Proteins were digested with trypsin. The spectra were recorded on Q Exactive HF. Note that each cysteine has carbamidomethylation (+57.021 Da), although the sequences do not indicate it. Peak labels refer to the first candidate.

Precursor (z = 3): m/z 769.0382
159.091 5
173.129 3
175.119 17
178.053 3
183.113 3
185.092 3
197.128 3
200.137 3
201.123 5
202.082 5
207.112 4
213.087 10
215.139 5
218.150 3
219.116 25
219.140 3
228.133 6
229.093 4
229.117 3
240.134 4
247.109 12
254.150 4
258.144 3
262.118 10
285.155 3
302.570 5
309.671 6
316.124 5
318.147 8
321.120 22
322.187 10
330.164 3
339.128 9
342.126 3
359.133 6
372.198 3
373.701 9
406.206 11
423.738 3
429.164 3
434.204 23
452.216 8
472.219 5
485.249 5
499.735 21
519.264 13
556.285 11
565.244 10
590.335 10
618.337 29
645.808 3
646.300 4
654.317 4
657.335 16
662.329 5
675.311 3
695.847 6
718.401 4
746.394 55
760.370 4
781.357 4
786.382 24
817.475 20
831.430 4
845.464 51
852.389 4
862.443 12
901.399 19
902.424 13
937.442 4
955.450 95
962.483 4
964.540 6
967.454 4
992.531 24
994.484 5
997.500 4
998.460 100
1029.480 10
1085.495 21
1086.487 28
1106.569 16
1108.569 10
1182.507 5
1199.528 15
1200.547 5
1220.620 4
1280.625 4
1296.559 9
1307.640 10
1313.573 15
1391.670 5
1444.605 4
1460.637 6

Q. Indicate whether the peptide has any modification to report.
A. No modification to report.

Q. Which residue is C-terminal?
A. Arginine (R)

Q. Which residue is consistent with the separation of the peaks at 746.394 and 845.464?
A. The interval measures 99.070 and matches valine (V), residue mass 99.068.

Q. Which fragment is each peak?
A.
* 175.119 = y1 +R
* 322.187 = y2 +F
* 485.249 = y3 +Y
* 556.285 = y4 +A
* 657.335 = y5 +T
* 786.382 = y6 +E
* 901.399 = y7 +D
* 998.460 = y8 +P
* 499.735 = y8++
* 1085.495 = y9 +S
* 1199.528 = y10 +N
* 1313.573 = y11 +N
* 1460.637 = y12 +F
* 967.454 = y16++
* 372.198 = b3 +RSQ
* 519.264 = b4 +F
* 618.337 = b5 +V
* 309.671 = b5++
* 746.394 = b6 +Q
* 373.701 = b6++
* 845.464 = b7 +V
* 992.531 = b8 +F
* 1106.569 = b9 +N
* 1220.620 = b10 +N
* 1307.640 = b11 +S
* 654.317 = b11++
* 760.370 = b13++ +PD
* 1182.507 = y10-NH3
* 1296.559 = y11-NH3
* 645.808 = b11-NH3++
* 902.424 = b16-NH3++
* 590.335 = a5
* 718.401 = a6
* 964.540 = a8
* 185.092 = internal-SP
* 200.137 = internal-VQ-CO
* 202.082 = internal-NS
* 213.087 = internal-PD
* 228.133 = internal-VQ
* 229.093 = internal-NN
* 262.118 = internal-FN
* 316.124 = internal-NNS
* 342.126 = internal-PDE
* 429.164 = internal-SPDE

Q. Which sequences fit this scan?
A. RSQFVQVFNNSPDETAYFR
Confidence in the match: 99%
Other contenders: -

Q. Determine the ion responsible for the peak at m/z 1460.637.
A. m/z 1460.637 corresponds to y12, i.e. the last 12 residues (FNNSPDETAYFR), charge 1+.

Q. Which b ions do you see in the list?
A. b3, b4, b5, b6, b7, b8, b9, b10, b11 and b13.